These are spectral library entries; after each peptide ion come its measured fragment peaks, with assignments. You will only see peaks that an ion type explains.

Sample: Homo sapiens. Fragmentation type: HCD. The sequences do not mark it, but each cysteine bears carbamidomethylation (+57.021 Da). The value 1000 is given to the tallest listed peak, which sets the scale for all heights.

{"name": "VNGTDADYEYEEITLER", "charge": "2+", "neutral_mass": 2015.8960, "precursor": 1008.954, "msms": [[175.119, 191, "y1"], [197.092, 83, "b2-NH3"], [214.119, 223, "b2"], [271.140, 150, "b3"], [304.161, 184, "y2"], [354.178, 102, "b4-H2O"], [388.146, 87, "internal-NGTD"], [417.247, 271, "y3"], [469.205, 98, "b5-H2O"], [487.214, 96, "b5"], [518.293, 616, "y4"], [541.225, 109, "b6-NH3"], [631.373, 229, "y5"], [655.269, 138, "b7-H2O"], [673.280, 99, "b7"], [760.418, 315, "y6"], [889.462, 432, "y7"], [1052.525, 1000, "y8"], [1163.565, 54, "y9-H2O"], [1181.568, 686, "y9"], [1344.633, 816, "y10"], [1459.654, 646, "y11"], [1530.693, 350, "y12"], [1645.735, 262, "y13"], [1746.772, 120, "y14"], [1803.786, 105, "y15"], [1804.792, 135, "y15 13C"]]}
Match probability: 99%